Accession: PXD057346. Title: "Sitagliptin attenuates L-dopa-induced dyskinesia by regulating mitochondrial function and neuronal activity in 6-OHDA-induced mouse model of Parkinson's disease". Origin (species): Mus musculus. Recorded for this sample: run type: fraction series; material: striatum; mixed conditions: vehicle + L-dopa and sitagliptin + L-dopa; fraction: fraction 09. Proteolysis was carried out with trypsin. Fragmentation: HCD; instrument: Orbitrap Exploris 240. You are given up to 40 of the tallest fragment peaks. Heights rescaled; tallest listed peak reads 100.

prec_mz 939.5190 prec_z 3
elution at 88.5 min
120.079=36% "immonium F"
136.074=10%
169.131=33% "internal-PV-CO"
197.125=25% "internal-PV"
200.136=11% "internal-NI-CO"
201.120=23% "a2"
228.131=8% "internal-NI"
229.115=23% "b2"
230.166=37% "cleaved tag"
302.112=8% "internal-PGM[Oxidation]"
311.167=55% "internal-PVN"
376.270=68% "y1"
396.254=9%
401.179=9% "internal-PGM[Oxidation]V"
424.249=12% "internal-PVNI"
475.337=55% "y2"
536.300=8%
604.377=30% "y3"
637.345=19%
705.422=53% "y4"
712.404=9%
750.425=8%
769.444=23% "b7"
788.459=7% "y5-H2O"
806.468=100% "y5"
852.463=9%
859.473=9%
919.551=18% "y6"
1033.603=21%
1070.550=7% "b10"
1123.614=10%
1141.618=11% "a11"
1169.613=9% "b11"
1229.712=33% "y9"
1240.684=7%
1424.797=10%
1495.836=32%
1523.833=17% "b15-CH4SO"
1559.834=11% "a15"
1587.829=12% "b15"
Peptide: VETGILRPGM[Oxidation]VVTFAPVNITTEVK[TMT6plex]
Chance of being right: 0.80
Not ruled out: VETGILRP[Oxidation]GMVVTFAPVNITTEVK[TMT6plex], 0.20
These differ only in where the modification sits.
Protein match: Elongation factor 1-alpha 2 (Eef1a2, P62631)
Taxon: Mus musculus
Neutral mass: 2815.535 Da